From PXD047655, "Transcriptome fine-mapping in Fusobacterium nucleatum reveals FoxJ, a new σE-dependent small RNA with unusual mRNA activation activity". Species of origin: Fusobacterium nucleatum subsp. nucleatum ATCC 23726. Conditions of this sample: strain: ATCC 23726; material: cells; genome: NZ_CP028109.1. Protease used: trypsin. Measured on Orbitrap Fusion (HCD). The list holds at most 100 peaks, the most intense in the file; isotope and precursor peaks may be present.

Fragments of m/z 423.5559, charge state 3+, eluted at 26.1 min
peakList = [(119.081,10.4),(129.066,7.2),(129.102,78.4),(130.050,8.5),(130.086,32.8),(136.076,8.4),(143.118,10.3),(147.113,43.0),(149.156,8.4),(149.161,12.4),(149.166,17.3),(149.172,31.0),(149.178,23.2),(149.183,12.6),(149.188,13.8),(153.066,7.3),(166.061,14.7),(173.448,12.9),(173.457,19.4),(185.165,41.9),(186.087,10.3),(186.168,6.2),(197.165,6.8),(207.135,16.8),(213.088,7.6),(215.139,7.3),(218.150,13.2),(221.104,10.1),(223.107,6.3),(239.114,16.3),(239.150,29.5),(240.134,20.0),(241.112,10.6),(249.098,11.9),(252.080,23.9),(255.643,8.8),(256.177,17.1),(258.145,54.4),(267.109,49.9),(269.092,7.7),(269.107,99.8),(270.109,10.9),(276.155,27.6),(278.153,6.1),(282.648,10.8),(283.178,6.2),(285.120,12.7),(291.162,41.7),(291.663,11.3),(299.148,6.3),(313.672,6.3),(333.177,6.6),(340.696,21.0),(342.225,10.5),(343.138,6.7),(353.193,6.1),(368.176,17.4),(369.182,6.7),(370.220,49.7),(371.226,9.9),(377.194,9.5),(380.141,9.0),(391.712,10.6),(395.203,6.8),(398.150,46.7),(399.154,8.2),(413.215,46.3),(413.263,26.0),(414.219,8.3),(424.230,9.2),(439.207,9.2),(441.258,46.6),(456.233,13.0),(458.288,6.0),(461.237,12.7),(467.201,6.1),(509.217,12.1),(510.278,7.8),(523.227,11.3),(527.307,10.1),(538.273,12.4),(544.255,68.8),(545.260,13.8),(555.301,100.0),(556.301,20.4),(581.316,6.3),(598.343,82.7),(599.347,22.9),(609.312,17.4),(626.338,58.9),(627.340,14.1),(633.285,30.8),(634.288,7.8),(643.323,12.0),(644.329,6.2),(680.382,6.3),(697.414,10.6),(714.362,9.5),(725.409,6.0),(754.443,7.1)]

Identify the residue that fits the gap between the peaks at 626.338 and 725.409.
Here the gap is 99.071, a match for valine (V) with its residue mass of 99.068.

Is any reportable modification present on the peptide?
Modifications to report: none.

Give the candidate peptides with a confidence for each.
VRNANAVMHEK
Confidence: 99%

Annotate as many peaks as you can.
555.301 b(5), 598.343 a(6), 129.102 y(1)-H2O, 544.255 y(4), 626.338 b(6), 258.145 y(2)-H2O, 370.220 b(3), 398.150 internal MHE, 441.258 b(4), 413.215 y(3), 147.113 y(1), 130.086 y(1)-NH3, 239.150 b(2)-NH3, 276.155 y(2), 413.263 a(4), 599.347 a(6) 13C, 556.301 b(5) 13C, 368.176 internal VMH, 609.312 b(6)-NH3, 256.177 b(2), 627.340 b(6) 13C, 545.260 y(4) 13C, 456.233 internal RNAN, 538.273 b(5)-NH3, 643.323 y(5), 697.414 a(7), 342.225 a(3), 527.307 a(5), 371.226 b(3) 13C, 714.362 y(6), 380.141 internal MHE-H2O, 414.219 y(3) 13C, 399.154 internal MHE 13C, 395.203 y(3)-H2O, 369.182 internal VMH 13C, 313.672 b(6) 2+, 644.329 y(5) 13C, 353.193 b(3)-NH3, 278.153 b(5) 2+, 725.409 b(7)

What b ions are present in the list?
b2, b3, b4, b5, b6 and b7.